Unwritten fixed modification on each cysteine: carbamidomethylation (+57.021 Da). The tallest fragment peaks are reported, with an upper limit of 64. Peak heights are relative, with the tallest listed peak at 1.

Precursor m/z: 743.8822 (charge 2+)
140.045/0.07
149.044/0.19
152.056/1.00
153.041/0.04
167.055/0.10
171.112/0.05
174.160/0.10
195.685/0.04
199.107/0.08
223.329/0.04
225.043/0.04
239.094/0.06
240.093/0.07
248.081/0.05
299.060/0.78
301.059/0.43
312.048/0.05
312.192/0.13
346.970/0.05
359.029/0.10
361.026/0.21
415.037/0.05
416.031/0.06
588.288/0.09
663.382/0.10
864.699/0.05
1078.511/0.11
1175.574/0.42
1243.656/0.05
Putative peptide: TPLPSALSCDAINK - 0.60
Peak assignments: y11 at 1175.57; b3 at 312.19; y10 at 1078.51; y11^2 at 588.29; b2 at 199.11; a2 at 171.11

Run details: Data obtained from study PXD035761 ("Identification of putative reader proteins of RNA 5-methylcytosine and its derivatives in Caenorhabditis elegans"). In terms of species, the sample is from Caenorhabditis elegans. RNA pulldown study to find proteins that read 5-methylcytosine (m5C) and its oxidised derivatives (hm5C, hm5Cm, f5C) in C. elegans. Biotinylated RNA baits carrying modified cytosines in single-strand, double-strand and loop contexts were incubated with whole-worm lysates from gravid adults, with beads-only and unmodified-C baits as controls, in biological triplicate. The sample: material: whole worm lysate, RNA bait pulldown; time: gravid adult; medium: NGM plates with E. coli HB101. Enzyme used for proteolysis: trypsin. Instrument for these spectra: Q Exactive. These are deconvoluted peaks, so an ion of higher charge, the precursor included, can appear at its 1+ m/z.